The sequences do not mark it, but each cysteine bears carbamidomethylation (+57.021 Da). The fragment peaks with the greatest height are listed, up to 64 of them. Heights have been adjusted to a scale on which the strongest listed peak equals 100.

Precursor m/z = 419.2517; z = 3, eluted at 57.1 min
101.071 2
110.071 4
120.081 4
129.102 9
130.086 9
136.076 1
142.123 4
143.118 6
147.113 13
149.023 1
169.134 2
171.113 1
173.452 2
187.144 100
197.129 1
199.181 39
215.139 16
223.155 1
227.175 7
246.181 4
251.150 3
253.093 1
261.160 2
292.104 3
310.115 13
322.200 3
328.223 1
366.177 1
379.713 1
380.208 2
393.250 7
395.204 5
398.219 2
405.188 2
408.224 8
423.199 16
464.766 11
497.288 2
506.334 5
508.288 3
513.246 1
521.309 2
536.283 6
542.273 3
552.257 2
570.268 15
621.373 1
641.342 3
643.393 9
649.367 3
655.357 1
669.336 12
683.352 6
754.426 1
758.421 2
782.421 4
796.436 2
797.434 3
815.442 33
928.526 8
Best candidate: TLLIGDHLFVK
Assignment confidence: high, 99%
Also possible: n/a
PTMs: none
Theoretical neutral mass: 1254.7336 Da
Precursor mass error: -0.3 ppm
Intensity explained: 80%
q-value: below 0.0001
Ion assignments:
ion	m/z
a2	187.144
int. LL-CO	199.181
y7	815.442
int. IGDH	423.199
b2	215.139
int. GDH	310.115
y1	147.113
y8^2	464.766
y1-NH3	130.086
y5	643.393
y1-H2O	129.102
y7^2	408.224
y8	928.526
y3	393.250
int. LL	227.175
int. IG-CO	143.118
y4	506.334
y2	246.181
Imm-H	110.071
Imm-F	120.081
int. HL	251.150
y5^2	322.200
y7-H2O	797.434
y6	758.421
y9^2	521.309
int. HLFV	497.288
int. HLF	398.219
int. LF	261.160
int. DHL	366.177
int. IG	171.113
y6^2	379.713
int. DH	253.093
int. DHLF	513.246
int. HL-CO	223.155
y3^2	197.129
b3	328.223

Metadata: The study covers Sulfurospirillum multivorans and Sulfurospirillum cavolei NBRC 109482. Experimental condition: material: cells; extract: crude extract, short SDS gel cleanup. enzyme=trypsin. Fragmentation was carried out by HCD, with Orbitrap Fusion as the instrument.